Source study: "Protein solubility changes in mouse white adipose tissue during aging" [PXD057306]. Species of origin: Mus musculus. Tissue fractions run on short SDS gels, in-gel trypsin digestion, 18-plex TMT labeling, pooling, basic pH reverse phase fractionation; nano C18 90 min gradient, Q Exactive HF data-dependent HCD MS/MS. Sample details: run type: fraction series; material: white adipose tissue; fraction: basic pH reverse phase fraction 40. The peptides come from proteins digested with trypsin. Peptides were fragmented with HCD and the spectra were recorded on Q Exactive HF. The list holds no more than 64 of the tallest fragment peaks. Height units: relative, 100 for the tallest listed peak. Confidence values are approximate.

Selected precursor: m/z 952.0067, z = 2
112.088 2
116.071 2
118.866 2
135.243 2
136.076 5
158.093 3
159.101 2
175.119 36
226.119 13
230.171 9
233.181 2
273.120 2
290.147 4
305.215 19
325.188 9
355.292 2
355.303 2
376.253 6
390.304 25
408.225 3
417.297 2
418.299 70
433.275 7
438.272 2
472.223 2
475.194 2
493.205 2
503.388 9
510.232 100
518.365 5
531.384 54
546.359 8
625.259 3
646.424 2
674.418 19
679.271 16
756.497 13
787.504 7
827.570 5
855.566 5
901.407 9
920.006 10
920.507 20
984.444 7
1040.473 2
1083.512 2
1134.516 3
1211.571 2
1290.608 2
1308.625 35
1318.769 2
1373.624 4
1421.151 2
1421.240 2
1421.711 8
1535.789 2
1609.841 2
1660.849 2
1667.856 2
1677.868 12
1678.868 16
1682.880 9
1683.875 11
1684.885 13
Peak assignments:
y1 +R	175.119
y2 +D	290.147
y4 +GY	510.232
y5 +D	625.259
y7 +YL	901.407
b1 +[TMTpro]-L	418.299
b2 +L	531.384
b4 +PQ	756.497
b5 +V	855.566
y1-NH3	158.093
y2-NH3	273.120
y4-NH3	493.205
y8-CH4SO	984.444
y9-CH4SO	1083.512
y10-CH4SO	1211.571
y11-CH4SO	1308.625
y12-CH4SO	1421.711
a1	390.304
a2	503.388
a5	827.570
prec-CH4SO^2	920.006
PQ internal	226.119
PQV internal	325.188
LPQV internal	438.272
PQVM[Oxidation] internal	472.223
Imm-R-NH3	112.088
Imm-Y	136.076
cleaved tag	305.215
prec-CH4SO^2 isotope	920.507
Proposed peptide: [TMTpro]-LLPQVM[Oxidation]YLDGYDR (confidence 0.99)
Chemical formula: C80[13C]7H136N18[15N]2O25S
Theoretical neutral mass: 1901.9882 Da
Error: +5.6 ppm
Explained intensity: 72%
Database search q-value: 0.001
Source protein: Acidic leucine-rich nuclear phosphoprotein 32 family member A (Anp32a, O35381)
Protein positions: 138-150
Taxon: Mus musculus
Order taken from the database: P3-Q4, Y7-L8, G10-Y11